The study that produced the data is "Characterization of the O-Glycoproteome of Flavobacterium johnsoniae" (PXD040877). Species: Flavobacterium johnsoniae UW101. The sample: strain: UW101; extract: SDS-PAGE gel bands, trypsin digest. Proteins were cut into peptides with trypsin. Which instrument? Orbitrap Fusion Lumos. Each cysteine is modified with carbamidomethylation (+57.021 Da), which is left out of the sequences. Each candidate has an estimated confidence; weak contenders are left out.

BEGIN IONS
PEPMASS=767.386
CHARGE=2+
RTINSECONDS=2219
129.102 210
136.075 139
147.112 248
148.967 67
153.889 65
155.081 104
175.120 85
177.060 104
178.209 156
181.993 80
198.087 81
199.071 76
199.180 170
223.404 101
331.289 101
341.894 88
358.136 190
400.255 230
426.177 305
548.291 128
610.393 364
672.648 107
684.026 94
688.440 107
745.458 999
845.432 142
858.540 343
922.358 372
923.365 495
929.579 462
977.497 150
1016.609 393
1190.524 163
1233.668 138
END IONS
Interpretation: DANGCSAIGSVLITR 99%
Chemical formula: C62H108N20O23S
Explained intensity: 38%
Protein: SprB (sprB, A1E5U5)
Organism: Flavobacterium johnsoniae
Measured neutral mass: 1532.757 Da
Stretches of unproven order: D1-N3, S10-T14
Explained peaks:
175.120 → y1
688.440 → y6
745.458 → y7
858.540 → y8
929.579 → y9
1016.609 → y10
1233.668 → y12
358.136 → b4